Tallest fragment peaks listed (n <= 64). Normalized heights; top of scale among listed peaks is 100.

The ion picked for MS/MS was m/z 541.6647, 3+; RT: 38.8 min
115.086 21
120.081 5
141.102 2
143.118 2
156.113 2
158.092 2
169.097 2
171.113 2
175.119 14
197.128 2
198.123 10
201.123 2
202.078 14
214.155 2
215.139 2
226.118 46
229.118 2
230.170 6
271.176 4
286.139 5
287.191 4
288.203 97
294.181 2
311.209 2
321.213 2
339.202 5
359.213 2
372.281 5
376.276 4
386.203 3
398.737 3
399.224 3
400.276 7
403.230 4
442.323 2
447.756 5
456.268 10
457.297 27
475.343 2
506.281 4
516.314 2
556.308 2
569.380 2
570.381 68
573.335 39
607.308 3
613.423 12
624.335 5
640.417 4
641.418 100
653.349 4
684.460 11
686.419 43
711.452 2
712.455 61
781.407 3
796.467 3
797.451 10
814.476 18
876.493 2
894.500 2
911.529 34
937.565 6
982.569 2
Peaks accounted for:
y1 +R	175.119
y2 +I	288.203
y3 +D	403.230
y4 +L	516.314
y5 +G	573.335
y6 +I	686.419
y7 +Q	814.476
y8 +P	911.529
y8(2+)	456.268
y9 +A	982.569
b1 +[TMT6plex]-G	287.191
b2 +I	400.276
b3 +G	457.297
b4 +L	570.381
b5 +A	641.418
b6 +A	712.455
b8 +PQ	937.565
y1-NH3	158.092
y2-NH3	271.176
y3-NH3	386.203
y5-NH3	556.308
y7-H2O	796.467
y7-NH3	797.451
y7-H2O(2+)	398.737
y8-NH3	894.500
y8-NH3(2+)	447.756
a2	372.281
a5	613.423
a6	684.460
int AP-CO	141.102
int IG-CO	143.118
int AP	169.097
int IG	171.113
int PQ-CO	198.123
int LD-CO	201.123
int PQ	226.118
int LD	229.118
int GLD	286.139
int PQI	339.202
int IGLD	399.224
int PQIGLD	624.335
intact tag	230.170
ID: [TMT6plex]-GIGLAAPQIGLDIR
Confidence: 99%
Mods: a TMT 6/10/11-plex tag on the N-terminus | Mass error: +0.3 ppm | Share of listed intensity explained: 89% | Bond coverage: 13 of 13 | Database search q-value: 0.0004

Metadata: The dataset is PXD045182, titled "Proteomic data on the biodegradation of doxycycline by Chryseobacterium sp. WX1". Origin (species): Chryseobacterium sp. P567. Sample details: strain: WX1; material: cells; time: 24 h; medium: doxycycline degradation medium. The digestion used trypsin. Instrument used: Orbitrap Exploris 480. Fragmentation used: HCD.